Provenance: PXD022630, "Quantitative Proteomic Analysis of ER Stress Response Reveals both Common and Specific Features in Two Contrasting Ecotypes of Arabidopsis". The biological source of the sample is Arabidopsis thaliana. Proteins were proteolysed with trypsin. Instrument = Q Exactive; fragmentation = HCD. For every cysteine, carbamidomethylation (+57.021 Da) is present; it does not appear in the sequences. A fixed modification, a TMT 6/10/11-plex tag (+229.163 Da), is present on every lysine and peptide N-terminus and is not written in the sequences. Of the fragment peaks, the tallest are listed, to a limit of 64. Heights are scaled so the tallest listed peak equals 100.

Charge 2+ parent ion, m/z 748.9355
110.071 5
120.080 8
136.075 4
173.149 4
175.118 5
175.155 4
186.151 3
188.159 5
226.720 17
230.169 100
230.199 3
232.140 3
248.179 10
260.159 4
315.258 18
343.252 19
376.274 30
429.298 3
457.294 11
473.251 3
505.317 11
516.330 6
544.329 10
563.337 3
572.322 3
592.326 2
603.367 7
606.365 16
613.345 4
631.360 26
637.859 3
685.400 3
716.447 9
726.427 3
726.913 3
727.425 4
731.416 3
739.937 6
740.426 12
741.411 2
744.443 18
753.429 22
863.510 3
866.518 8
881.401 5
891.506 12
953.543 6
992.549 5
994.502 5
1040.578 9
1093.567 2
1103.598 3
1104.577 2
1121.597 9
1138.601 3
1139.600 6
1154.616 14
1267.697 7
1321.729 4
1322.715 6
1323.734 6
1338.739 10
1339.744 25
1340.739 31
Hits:
- LNSSIFTEK (99%)
PTMs: only the fixed ones
Chemical formula: C62[13C]8H115N13[15N]2O20
Calculated mass: 1495.8652 Da
Precursor error: -5.8 ppm
Species: Arabidopsis thaliana
Explained peaks: Imm-F (120.080), whole tag (230.169), a1 (315.258), b1 (343.252), y1 (376.274), a2 (429.298), b2 (457.294), y2 (505.317), a3 (516.330), b3 (544.329), a4 (603.367), y3 (606.365), b4-H2O (613.345), b4 (631.360), a5 (716.447), b5-H2O (726.427), b5-NH3 (727.425), precursor-H2O++ (739.937), precursor-NH3++ (740.426), b5 (744.443), y4 (753.429), a6 (863.510), y5 (866.518), b6 (891.506), y6 (953.543), b7 (992.549), y7 (1040.578), b8-H2O (1103.598), b8-NH3 (1104.577), b8 (1121.597), y8 (1154.616)